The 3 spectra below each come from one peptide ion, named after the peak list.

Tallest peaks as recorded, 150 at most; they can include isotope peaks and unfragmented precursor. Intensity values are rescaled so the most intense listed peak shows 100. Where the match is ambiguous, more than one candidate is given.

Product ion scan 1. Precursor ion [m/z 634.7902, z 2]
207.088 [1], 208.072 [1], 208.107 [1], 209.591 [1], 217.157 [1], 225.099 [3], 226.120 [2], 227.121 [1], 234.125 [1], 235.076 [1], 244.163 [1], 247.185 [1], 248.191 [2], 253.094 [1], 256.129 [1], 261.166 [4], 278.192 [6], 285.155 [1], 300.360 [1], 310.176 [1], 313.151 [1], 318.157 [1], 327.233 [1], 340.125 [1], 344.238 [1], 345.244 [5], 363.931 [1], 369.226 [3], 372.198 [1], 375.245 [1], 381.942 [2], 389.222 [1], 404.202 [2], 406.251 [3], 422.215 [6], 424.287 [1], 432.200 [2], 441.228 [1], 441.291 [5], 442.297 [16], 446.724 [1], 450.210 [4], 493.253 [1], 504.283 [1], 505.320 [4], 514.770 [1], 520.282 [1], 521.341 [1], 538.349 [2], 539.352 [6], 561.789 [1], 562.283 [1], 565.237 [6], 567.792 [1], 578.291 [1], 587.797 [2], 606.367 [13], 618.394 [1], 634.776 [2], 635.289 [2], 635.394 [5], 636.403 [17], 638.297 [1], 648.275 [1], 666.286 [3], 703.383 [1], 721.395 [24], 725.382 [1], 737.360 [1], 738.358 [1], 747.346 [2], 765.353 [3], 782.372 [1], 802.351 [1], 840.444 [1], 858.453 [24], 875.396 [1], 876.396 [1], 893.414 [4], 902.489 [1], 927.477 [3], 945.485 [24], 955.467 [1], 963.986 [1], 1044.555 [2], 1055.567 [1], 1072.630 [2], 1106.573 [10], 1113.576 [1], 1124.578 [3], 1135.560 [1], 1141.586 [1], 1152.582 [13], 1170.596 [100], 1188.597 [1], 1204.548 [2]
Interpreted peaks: 226.120 (b3-H3PO4+) | 261.166 (y2-NH3+) | 278.192 (y2+) | 313.151 (b4-H3PO4+) | 340.125 (internal-SHD) | 389.222 (y3-NH3+) | 406.251 (y3+) | 450.210 (b5-H3PO4+) | 505.320 (y4+) | 565.237 (b6-H3PO4+) | 606.367 (y5+) | 666.286 (b7-H3PO4+) | 703.383 (y6-H2O+) | 721.395 (y6+) | 765.353 (b8-H3PO4+) | 840.444 (y7-H2O+) | 858.453 (y7+) | 893.414 (b9-H3PO4+) | 927.477 (y8-H2O+) | 945.485 (y8+) | 1044.555 (y9+) | 1113.576 (y10-H3PO4+)
Rank 1: GS[+79.9663]VSHDTVQPR[+6.0201]
Reliability: very strong
Modifications: phosphorylation on S2 and a heavy SILAC label on R11
Theoretical neutral mass: 1267.5654 Da
Precursor mass error: +0.4 ppm
Bond coverage: 8 of 10
Neutral mass: 1267.566 Da

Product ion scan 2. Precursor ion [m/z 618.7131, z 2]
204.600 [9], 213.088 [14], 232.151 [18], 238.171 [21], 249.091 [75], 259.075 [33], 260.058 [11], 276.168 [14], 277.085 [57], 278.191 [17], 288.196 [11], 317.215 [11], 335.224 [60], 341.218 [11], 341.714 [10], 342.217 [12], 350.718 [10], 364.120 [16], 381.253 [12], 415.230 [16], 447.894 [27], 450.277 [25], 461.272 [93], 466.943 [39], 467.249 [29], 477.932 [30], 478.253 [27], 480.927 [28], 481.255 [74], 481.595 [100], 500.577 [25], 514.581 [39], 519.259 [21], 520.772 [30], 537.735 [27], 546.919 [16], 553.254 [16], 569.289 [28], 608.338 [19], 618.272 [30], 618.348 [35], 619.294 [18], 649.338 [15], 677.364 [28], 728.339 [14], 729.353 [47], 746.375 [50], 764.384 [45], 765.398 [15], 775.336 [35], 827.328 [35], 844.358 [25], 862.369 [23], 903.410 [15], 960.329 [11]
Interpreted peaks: 213.088 (b2-CH4SO+) | 238.171 (y2+) | 249.091 (a2+) | 259.075 (b2-H2O+) | 277.085 (b2+) | 317.215 (y3-H2O+) | 335.224 (y3+) | 364.120 (b3+) | 461.272 (y5-H3PO4+) | 608.338 (y6-H3PO4+) | 775.336 (y7-H3PO4+) | 862.369 (y8-H3PO4+) | 960.329 (y8+)
Rank 1: M[+15.9949]ESS[+79.9663]FGS[+79.9663]PSK[+4.0251]
Reliability: strong
Modifications: oxidation on M1, phosphorylation on S4, phosphorylation on S7 and a SILAC label on K10
Theoretical neutral mass: 1235.4120 Da
Precursor mass error: -0.3 ppm
Bond coverage: 4 of 9
Neutral mass: 1235.412 Da

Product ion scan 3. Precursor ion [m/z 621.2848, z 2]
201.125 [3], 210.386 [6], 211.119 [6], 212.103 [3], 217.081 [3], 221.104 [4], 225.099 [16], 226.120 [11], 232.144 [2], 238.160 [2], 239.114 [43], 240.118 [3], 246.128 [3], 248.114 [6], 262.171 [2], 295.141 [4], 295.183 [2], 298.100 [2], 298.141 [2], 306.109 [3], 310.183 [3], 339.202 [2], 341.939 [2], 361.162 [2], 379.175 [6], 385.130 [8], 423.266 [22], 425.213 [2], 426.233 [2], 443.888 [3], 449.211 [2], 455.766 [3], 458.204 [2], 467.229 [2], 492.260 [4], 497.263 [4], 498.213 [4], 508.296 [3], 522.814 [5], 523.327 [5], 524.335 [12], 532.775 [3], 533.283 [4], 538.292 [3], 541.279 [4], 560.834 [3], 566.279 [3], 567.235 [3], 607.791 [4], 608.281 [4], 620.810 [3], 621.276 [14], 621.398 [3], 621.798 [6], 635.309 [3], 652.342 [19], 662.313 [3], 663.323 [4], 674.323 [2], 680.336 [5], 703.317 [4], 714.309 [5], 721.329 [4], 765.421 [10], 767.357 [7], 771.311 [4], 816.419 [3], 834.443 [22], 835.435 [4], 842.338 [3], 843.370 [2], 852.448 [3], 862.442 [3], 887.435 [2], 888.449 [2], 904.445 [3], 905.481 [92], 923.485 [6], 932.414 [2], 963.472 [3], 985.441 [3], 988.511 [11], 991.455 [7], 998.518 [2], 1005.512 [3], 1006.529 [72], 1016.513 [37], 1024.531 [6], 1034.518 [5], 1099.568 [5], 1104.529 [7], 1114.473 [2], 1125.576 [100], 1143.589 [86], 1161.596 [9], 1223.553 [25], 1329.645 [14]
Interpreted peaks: 211.119 (a2+) | 221.104 (b2-H2O+) | 239.114 (b2+) | 240.118 (b2+ M+1) | 310.183 (y2+) | 361.162 (b7-H3PO4++) | 379.175 (b4-H3PO4+) | 423.266 (y3+) | 458.204 (y7-NH3++) | 492.260 (b5-H3PO4+) | 538.292 (y4+) | 635.309 (y5-NH3+) | 652.342 (y5+) | 721.329 (b7-H3PO4+) | 765.421 (y6+) | 834.443 (y7-H3PO4+) | 905.481 (y8-H3PO4+) | 932.414 (y7+) | 985.441 (y8-H2O+) | 1006.529 (y9-H3PO4+)
Rank 1: HTAS[+79.9663]INDLER[+6.0201]
Reliability: very strong
Modifications: phosphorylation on S4 and a heavy SILAC label on R10
Theoretical neutral mass: 1240.5545 Da
Precursor mass error: +0.5 ppm
Bond coverage: 7 of 9
Neutral mass: 1240.555 Da

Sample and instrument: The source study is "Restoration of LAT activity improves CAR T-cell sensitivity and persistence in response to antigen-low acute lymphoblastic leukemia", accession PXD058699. The material is from Homo sapiens. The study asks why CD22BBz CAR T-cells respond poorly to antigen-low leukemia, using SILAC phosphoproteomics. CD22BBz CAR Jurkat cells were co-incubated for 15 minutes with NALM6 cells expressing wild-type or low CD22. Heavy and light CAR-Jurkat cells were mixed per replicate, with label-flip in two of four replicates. The protease here was trypsin. Spectra from Q Exactive HF-X. Processing: isotope clusters collapsed and converted to charge 1; other peaks left as measured.